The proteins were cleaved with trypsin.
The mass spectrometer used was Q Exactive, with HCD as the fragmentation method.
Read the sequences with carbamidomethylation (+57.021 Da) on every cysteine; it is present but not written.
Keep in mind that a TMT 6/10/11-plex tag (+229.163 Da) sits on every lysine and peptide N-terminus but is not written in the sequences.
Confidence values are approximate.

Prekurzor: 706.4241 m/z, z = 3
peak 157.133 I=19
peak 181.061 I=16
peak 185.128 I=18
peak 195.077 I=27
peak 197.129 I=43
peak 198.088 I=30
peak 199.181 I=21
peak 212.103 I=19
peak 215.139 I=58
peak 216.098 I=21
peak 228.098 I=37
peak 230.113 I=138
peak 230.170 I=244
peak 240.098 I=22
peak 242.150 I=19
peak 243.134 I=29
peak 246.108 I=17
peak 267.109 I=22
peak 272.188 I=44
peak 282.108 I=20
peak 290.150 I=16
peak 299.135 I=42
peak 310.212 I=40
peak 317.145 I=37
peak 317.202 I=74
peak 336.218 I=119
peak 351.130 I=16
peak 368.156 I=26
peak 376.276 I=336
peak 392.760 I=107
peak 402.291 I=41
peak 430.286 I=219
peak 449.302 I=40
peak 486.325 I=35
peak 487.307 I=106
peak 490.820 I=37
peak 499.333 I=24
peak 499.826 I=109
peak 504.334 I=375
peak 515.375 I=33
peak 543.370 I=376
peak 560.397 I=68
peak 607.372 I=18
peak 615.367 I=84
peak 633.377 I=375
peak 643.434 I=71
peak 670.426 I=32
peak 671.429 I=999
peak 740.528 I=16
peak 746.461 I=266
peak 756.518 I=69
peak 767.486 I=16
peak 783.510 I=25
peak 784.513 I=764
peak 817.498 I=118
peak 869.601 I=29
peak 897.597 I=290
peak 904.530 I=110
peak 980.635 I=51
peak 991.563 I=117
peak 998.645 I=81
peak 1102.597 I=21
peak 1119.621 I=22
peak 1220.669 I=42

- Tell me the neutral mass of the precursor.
  A neutral mass of 2116.250 Da follows from (m/z − 1.00728) × 3.

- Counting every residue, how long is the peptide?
  It contains 15 residues.

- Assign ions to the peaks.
  b4 671.43 | b5 784.51 | b3 543.37 | y3 633.38 | y2 504.33 | y1 376.28 | b6 897.60 | y4 746.46 | intact tag 230.17 | b2 430.29 | int(TQ) 230.11 | y5 817.50 | y7 991.56 | y6 904.53 | y2-NH3 487.31 | y3-H2O 615.37 | b7 998.65 | b1 317.20 | a4 643.43 | a5 756.52 | int(IT) 215.14 | b7-H2O 980.64 | int(IT-H2O) 197.13 | y9 1220.67 | int(TQS-H2O) 299.14 | a2 402.29 | int(TQS) 317.15 | int(SSA-H2O) 228.10 | y2-H2O 486.33 | a3 515.38 | int(QS-H2O) 198.09 | a6 869.60 | int(LE) 243.13 | y8 1119.62 | y8-NH3 1102.60 | int(QS) 216.10 | int(TQ-H2O) 212.10 | int(LQ) 242.15 | int(AL-CO) 157.13 | int(AL) 185.13 | int(SSA) 246.11 | b5-NH3 767.49

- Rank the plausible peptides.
  1. SLLQLITQSSALEQK - 0.99